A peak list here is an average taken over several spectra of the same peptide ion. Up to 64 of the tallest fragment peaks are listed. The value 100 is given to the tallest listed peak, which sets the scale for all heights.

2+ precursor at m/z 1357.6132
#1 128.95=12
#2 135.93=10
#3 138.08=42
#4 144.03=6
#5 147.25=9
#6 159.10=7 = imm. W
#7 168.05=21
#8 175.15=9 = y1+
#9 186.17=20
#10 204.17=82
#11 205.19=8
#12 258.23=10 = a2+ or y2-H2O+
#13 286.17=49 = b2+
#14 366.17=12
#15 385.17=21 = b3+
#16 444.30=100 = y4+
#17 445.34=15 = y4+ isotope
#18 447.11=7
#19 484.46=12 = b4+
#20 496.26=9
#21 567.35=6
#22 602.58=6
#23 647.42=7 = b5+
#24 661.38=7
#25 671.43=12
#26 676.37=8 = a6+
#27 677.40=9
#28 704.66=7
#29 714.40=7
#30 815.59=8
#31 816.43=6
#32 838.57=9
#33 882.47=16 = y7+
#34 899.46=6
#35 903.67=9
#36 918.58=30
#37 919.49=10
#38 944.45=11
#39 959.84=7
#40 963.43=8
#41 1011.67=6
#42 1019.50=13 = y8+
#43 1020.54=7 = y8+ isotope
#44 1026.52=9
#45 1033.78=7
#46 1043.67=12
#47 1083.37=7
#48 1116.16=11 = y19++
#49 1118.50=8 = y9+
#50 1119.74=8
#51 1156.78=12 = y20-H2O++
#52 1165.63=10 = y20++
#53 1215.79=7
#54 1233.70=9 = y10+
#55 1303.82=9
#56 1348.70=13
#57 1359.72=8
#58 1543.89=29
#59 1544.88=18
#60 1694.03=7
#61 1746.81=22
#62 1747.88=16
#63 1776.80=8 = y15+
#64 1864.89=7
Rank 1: VWVVYGFSGEELDDVHC(cam)YDPATR
ID confidence: 0.99
PTMs: carbamidomethylation on C17
Elemental formula: C122H172N30O39S
Theoretical neutral mass: 2713.2119 Da
Intensity explained: 36%
Bond coverage: 11 of 22

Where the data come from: Material from Zea mays was analysed. Ion dissociation was performed by HCD. Fragments were measured at unit resolution, so match them within 0.5 m/z.